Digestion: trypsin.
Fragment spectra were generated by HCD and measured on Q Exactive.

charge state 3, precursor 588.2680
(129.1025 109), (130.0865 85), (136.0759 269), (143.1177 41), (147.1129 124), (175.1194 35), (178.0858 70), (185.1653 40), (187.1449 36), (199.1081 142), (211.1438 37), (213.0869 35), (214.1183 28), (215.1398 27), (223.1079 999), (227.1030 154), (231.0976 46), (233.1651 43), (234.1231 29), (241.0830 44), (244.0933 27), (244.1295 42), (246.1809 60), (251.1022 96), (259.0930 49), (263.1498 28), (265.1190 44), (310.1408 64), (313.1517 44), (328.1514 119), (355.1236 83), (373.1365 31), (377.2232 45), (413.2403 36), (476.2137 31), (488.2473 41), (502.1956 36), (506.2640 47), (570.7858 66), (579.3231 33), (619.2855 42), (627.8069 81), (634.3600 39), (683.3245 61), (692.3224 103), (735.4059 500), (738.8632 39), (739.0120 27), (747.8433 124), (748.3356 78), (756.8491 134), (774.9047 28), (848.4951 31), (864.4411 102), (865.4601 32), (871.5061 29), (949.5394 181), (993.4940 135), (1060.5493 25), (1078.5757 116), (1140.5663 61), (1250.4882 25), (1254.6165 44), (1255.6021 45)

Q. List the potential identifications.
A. SYEENFEETKEMVK
Estimated probability: 99%

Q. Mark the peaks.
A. 129.1025 = y1-H2O | 130.0865 = y1-NH3 | 136.0759 = Y immonium | 147.1129 = y1 | 213.0869 = int. ET-H2O | 223.1079 = a2 | 231.0976 = int. ET | 241.0830 = int. EE-H2O | 244.0933 = int. EN | 246.1809 = y2 | 251.1022 = b2 | 259.0930 = int. EE | 355.1236 = int. EEN-H2O | 373.1365 = int. EEN | 377.2232 = y3 | 488.2473 = y4-H2O | 506.2640 = y4 | 570.7858 = y9++ | 619.2855 = y10-NH3++ | 627.8069 = y10++ | 634.3600 = y5 | 683.3245 = y11-H2O++ | 692.3224 = y11++ | 735.4059 = y6 | 747.8433 = y12-H2O++ | 748.3356 = y12-NH3++ | 756.8491 = y12++ | 864.4411 = y7 | 993.4940 = y8 | 1140.5663 = y9 | 1254.6165 = y10

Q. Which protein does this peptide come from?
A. Ketose-bisphosphate aldolase (ANACAC_02672, B0MGG1, Anaerostipes caccae), residues 108 to 121.

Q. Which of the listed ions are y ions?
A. y1, y2, y3, y4, y5, y6, y7, y8, y9, y10, y11 and y12.

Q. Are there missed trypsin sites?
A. The enzyme failed to cut after K10, giving a count of 1.

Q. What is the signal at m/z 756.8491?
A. The peak at m/z 756.8491 is assigned to y12++, which represents the last 12 residues (EENFEETKEMVK), charge 2+.